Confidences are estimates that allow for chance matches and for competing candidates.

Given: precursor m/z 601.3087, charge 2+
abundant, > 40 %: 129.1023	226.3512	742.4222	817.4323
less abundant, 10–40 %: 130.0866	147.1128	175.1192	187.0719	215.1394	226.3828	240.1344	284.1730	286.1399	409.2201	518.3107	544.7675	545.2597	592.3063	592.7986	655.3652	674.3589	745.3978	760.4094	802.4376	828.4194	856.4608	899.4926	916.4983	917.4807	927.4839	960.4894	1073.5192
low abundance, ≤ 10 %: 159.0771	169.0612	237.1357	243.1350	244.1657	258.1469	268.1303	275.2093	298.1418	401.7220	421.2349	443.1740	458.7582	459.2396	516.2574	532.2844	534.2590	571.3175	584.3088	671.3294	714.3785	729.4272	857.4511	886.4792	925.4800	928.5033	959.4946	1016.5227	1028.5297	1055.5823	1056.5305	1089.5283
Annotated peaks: 175.12 -> y1; 532.28 -> y5; 742.42 -> y7; 856.46 -> y8; 1073.52 -> y10; 443.17 -> b4-NH3; 592.31 -> prec-H2O^2; 592.80 -> prec-NH3^2
Peptide matches:
* KGC(cam)NPLAQTGR | 99%
Protein: Rhophilin-2 (RHPN2, Q8IUC4)
Location: 23-33

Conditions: The origin of the sample is Homo sapiens. Conditions of this sample: strain: MCF7; material: cells; extract: pan-14-3-3 immunoprecipitation. Proteolytic enzyme: trypsin. The instrument was Orbitrap Exploris 480, and the fragmentation method was HCD.